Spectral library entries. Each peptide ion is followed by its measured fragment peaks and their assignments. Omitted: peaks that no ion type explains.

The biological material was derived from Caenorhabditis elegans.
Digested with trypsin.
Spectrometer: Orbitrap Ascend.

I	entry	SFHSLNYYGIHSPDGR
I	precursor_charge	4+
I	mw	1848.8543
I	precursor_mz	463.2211
质荷比 相对强度 归属
136.076 100 imm. Y
419.712 69 y8++
501.243 62 y9++
232.140 52 y2+
531.252 49 y5+
334.659 44 y6++
686.325 30 b6+
668.312 29 y6+
110.071 28 imm. H
444.220 28 y4+
849.389 24 b7+
582.776 21 y10++
325.654 20 y6-H2O++
669.305 18 b6-NH3+
410.706 16 y8-H2O++
308.171 13 int. GIH
225.099 12 int. HS
554.273 11 b5-H2O+
411.203 11 y8-NH3++
572.285 10 b5+
372.166 9 b3+
838.418 8 y8+
459.197 8 b4+
492.237 8 y9-H2O++
395.202 7 int. GIHS
832.365 6 b7-NH3+
207.113 5 a2+
120.081 5 imm. F
441.188 5 b4-H2O+
391.199 5 y7++
222.613 5 y4++
452.225 4 int. HSLN
821.391 4 y8-NH3+
416.686 4 b7-NH3++
343.667 4 b6++
175.119 4 y1+
831.379 4 b7-H2O+
354.155 4 b3-H2O+
How sure: 99%